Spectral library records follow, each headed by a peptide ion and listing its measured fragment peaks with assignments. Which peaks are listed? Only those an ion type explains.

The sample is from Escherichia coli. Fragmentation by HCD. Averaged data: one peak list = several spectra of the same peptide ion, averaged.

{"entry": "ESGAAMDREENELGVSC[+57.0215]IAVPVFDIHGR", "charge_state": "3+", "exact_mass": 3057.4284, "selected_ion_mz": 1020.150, "peaks": [[248.070, 6, "SC[+57.0215] internal"], [345.159, 4, "C[+57.0215]IA internal"], [361.153, 4, "SC[+57.0215]I internal"], [369.199, 4, "y3+"], [432.190, 5, "SC[+57.0215]IA internal"], [470.753, 4, "y8++"], [482.283, 10, "y4+"], [597.310, 3, "y5+"], [744.379, 7, "y6+"], [745.312, 3, "b14++"], [843.453, 3, "y7+"], [940.499, 100, "y8+"], [1039.568, 16, "y9+"], [1110.605, 27, "y10+"], [1190.472, 3, "b11+"], [1223.688, 7, "y11+"], [1319.514, 8, "b12+"], [1383.719, 5, "y12+"], [1432.601, 10, "b13+"], [1470.751, 9, "y13+"], [1489.620, 6, "b14+"], [1588.689, 10, "b15+"], [2118.931, 3, "b20+"]]}
Chance of being right: 99%

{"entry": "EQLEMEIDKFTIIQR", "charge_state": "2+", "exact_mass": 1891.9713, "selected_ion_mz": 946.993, "peaks": [[175.119, 59, "y1+"], [215.139, 45, "TI internal"], [240.098, 60, "b2-H2O+"], [258.108, 97, "b2+"], [303.177, 50, "y2+"], [353.182, 61, "b3-H2O+"], [371.193, 35, "b3+"], [416.262, 38, "y3+"], [482.224, 42, "b4-H2O+"], [500.236, 29, "b4+"], [630.395, 40, "y5+"], [697.381, 31, "y11++"], [761.900, 25, "y12++"], [777.464, 60, "y6+"], [818.443, 52, "y13++"], [905.558, 75, "y7+"], [937.988, 92, "parent-H2O++"], [1020.590, 100, "y8+"], [1133.670, 76, "y9+"], [1262.712, 77, "y10+"], [1393.753, 81, "y11+"], [1522.795, 56, "y12+"], [1635.882, 33, "y13+"]]}
Chance of being right: 99%